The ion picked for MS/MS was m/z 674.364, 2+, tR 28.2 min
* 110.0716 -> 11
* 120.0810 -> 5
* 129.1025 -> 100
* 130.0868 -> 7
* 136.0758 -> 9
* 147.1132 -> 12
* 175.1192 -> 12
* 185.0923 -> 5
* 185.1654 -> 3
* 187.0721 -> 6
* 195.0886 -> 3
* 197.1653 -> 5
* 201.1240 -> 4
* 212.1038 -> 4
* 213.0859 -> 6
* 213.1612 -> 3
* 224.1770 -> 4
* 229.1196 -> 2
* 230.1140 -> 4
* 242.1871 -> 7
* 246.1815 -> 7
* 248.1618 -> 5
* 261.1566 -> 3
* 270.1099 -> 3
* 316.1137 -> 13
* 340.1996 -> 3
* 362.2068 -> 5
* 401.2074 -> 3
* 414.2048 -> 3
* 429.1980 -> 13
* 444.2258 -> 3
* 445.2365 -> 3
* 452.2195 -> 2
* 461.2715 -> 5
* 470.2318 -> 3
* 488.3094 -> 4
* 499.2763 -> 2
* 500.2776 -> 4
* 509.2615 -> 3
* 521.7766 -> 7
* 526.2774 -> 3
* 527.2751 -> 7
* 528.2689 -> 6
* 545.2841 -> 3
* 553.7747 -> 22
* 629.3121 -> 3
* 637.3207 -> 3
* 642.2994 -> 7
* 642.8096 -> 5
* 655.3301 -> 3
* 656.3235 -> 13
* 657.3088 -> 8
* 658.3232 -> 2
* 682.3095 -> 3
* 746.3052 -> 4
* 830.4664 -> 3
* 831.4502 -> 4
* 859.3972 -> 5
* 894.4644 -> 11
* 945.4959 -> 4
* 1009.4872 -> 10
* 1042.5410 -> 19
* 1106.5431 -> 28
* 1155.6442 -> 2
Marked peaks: 129.10 (y(1)-H2O), 130.09 (y(1)-NH3), 147.11 (y(1)), 224.18 (b(2)-H2O), 242.19 (b(2)), 248.16 (y(2)), 270.11 (int. PDG), 521.78 (y(10)-CH4SO 2+), 553.77 (y(10) 2+), 637.32 (y(5)), 830.47 (y(8)-CH4SO), 894.46 (y(8)), 945.50 (y(9)-CH4SO), 1009.49 (y(9)), 1042.54 (y(10)-CH4SO), 1106.54 (y(10))
Leading candidate: KLPDGSLM(ox)EITK
How sure: very high
Next best: none close
Theoretical neutral mass: 1346.7116 Da | Observed mass: 1346.713 Da

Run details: Biological source: Triticum aestivum. Sample conditions: material: protoplasts; genotype: transient expression of TaSGT1-GFP; treatment: bait TaSGT1-GFP; time: 16 h after transfection; extract: immunoprecipitation eluate. For digestion, trypsin was used. Spectra were acquired by HCD fragmentation.